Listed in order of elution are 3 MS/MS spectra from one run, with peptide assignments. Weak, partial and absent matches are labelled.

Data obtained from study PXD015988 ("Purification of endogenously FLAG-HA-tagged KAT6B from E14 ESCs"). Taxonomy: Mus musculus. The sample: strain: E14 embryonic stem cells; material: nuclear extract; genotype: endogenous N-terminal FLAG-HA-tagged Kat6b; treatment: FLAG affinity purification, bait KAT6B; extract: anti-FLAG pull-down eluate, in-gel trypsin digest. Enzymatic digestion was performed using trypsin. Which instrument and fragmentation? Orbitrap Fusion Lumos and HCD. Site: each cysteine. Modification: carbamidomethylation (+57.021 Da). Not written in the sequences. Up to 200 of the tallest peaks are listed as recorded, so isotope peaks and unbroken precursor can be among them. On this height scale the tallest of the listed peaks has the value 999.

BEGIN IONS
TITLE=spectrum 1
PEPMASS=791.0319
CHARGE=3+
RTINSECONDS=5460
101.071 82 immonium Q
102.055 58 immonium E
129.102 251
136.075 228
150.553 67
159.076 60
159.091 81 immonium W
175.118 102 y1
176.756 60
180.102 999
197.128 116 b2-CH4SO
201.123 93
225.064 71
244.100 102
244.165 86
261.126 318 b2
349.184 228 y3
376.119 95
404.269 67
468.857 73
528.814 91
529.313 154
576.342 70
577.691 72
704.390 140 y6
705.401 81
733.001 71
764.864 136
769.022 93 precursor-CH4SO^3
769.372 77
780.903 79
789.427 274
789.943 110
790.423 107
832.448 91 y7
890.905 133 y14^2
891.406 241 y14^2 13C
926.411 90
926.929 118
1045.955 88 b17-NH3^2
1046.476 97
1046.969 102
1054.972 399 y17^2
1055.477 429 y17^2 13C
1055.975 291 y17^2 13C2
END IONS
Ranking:
  LM(+15.99)EQASCWEKEEQEILSSR isolated at M+2, 0.90
Modified residues: oxidation on M2; Explained intensity: 42%; From protein: Histone acetyltransferase KAT6B (Kat6b, Q8BRB7); Residues whose order the peaks leave open: L1-M2, E3-A5, S6-E12, E14-L16

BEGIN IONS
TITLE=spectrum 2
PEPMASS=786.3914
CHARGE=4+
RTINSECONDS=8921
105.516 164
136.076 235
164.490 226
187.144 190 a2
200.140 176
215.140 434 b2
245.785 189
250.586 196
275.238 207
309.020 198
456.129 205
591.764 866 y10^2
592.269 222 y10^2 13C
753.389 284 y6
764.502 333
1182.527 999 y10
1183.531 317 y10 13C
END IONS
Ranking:
  LTPISVLDHALESLDN(+0.98)LQPGDCIVCFSK, 0.30
  LTPISVLDHALESLDNLQPGDCIVCFSK isolated at M+1, 0.20
  LTPISVLDHALESLDNLQ(+0.98)PGDCIVCFSK, 0.10
Deamidation and a 13C precursor both add about 1 Da.

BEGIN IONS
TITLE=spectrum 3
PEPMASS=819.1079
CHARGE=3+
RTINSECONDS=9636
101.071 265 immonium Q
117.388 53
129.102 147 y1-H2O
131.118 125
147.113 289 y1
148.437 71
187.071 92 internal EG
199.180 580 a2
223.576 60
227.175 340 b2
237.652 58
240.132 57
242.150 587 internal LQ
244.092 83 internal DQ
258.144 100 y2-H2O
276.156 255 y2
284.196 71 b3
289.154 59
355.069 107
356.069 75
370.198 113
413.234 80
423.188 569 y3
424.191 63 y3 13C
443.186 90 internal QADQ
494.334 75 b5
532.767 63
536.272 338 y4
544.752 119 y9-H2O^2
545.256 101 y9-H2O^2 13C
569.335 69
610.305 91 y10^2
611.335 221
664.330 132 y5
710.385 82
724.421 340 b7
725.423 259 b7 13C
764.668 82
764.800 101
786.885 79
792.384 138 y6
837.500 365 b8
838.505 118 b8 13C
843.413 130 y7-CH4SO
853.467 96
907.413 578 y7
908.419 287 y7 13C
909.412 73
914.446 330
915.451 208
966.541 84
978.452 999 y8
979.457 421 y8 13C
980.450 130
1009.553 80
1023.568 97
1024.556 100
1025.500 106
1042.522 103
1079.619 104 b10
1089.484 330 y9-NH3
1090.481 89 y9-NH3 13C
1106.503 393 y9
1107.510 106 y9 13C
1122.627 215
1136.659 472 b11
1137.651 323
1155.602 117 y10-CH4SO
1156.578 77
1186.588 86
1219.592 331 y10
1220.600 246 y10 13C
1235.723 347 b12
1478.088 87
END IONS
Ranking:
  ILGPLTEILEGVLQADQQLM(+15.99)EK isolated at M+1, 0.99
Modified residues: oxidation on M20; Explained intensity: 74%; From protein: Nucleoporin NUP188 (Nup188, Q6ZQH8); Residues whose order the peaks leave open: P4-L5, T6-E7, L9-E10